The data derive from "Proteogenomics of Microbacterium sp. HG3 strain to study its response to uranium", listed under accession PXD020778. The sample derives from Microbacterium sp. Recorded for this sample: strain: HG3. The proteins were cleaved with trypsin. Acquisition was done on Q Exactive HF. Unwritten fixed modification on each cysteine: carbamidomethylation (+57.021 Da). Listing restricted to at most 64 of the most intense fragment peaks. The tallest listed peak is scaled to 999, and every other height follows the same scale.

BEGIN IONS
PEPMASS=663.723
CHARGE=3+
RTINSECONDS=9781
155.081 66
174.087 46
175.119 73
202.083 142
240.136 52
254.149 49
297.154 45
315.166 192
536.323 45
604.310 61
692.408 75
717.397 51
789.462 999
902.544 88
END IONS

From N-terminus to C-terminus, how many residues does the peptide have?
Length: 19 residues.

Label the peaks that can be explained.
internal PG = 155.081, a2 = 174.087, y1 = 175.119, b2 = 202.083, internal PGV = 254.149, b3-H2O = 297.154, b3 = 315.166, y4 = 536.323, b6 = 604.310, y6 = 692.408, b7 = 717.397, y7 = 789.462, y8 = 902.544

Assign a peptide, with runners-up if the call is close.
NSLFAAIVASIIPGVTLFR - 99%

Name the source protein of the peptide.
Cytochrome bc1 complex Rieske iron-sulfur subunit (F6W70_10195, A0AAD3X840, Microbacterium maritypicum), residues 159 to 177; the same sequence is also encoded elsewhere (other genes: 2).

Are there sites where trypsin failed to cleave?
The peptide contains none.